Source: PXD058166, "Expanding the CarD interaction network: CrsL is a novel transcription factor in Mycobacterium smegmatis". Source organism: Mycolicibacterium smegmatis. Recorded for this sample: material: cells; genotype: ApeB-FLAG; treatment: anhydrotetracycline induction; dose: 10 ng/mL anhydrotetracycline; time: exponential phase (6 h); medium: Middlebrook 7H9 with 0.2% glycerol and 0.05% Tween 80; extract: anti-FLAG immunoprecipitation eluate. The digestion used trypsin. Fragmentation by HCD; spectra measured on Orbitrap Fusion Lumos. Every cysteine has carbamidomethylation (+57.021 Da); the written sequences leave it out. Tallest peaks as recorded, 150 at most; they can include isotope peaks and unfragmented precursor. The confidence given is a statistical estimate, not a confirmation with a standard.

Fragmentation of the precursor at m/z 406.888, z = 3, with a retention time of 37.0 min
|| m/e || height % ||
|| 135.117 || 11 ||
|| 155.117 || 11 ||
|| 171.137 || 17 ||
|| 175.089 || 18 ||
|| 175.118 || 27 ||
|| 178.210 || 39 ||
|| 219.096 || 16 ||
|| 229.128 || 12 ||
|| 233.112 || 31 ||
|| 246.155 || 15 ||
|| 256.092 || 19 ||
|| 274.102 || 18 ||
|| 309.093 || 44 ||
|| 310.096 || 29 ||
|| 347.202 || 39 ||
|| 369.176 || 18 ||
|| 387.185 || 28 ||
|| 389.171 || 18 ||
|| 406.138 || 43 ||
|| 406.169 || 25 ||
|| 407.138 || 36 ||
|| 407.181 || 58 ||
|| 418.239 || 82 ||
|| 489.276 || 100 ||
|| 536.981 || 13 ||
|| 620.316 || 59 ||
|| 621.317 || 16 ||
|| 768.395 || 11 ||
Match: IGSELVMAATAR, almost certain, 99%
Theoretical neutral mass: 1217.6438 Da; Explained intensity: 51%; Backbone bonds with an ion: 7 of 11; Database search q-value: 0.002; Protein: Fatty acid synthase (MSMEI_4637, I7GCU8); Protein positions: 1331-1342; Organism: Mycolicibacterium smegmatis; Precursor neutral mass: 1217.642 Da
Ion assignments: y5 at 489.276, y4 at 418.239, y6 at 620.316, y3 at 347.202, b4 at 387.185, y1 at 175.118, GSE-H2O internal at 256.092, GSE internal at 274.102, b4-H2O at 369.176, y6 13C at 621.317, y2 at 246.155, y2-NH3 at 229.128